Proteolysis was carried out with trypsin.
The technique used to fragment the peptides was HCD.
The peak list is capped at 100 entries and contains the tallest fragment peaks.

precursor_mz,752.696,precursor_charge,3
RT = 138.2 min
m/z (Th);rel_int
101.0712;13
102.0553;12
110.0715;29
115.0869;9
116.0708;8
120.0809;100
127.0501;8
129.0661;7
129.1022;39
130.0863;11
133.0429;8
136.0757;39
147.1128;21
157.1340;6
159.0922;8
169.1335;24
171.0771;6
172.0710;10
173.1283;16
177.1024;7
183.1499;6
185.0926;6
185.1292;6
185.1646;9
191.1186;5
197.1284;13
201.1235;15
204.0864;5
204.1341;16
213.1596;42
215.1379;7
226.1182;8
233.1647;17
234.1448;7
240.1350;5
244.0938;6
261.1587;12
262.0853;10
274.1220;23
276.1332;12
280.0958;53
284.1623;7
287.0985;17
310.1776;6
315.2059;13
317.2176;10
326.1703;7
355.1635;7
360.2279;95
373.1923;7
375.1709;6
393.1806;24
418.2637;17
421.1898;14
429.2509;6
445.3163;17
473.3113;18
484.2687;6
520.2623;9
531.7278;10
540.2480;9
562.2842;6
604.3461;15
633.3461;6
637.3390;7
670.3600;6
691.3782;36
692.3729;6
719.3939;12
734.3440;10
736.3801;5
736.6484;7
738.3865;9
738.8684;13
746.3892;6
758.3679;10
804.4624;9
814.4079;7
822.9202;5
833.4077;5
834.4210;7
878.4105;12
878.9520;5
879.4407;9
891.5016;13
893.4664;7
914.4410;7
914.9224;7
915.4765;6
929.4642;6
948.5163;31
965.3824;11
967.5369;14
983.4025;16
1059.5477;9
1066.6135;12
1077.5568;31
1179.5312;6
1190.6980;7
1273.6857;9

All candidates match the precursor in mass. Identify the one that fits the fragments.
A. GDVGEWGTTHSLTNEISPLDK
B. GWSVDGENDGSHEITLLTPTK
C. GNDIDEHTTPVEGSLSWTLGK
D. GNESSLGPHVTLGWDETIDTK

C - GNDIDEHTTPVEGSLSWTLGK.

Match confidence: 0.99
Peak identities: [(129.1022, "y1-H2O"), (691.3782, "y6"), (1077.5568, "y10"), (948.5163, "y9"), (110.0715, "Imm-H"), (147.1128, "y1"), (287.0985, "b3"), (418.2637, "y4"), (983.4025, "b9"), (204.1341, "y2"), (201.1235, "y4-NH3²⁺"), (604.3461, "y5"), (891.5016, "y8"), (102.0553, "Imm-E"), (130.0863, "y1-NH3"), (317.2176, "y3"), (172.0710, "b2"), (531.7278, "b10-H2O²⁺"), (738.3865, "y14²⁺"), (804.4624, "y7"), (1273.6857, "y12"), (1059.5477, "y10-H2O"), (159.0922, "Imm-W"), (637.3390, "y12²⁺"), (326.1703, "int. PVE"), (1179.5312, "b11")]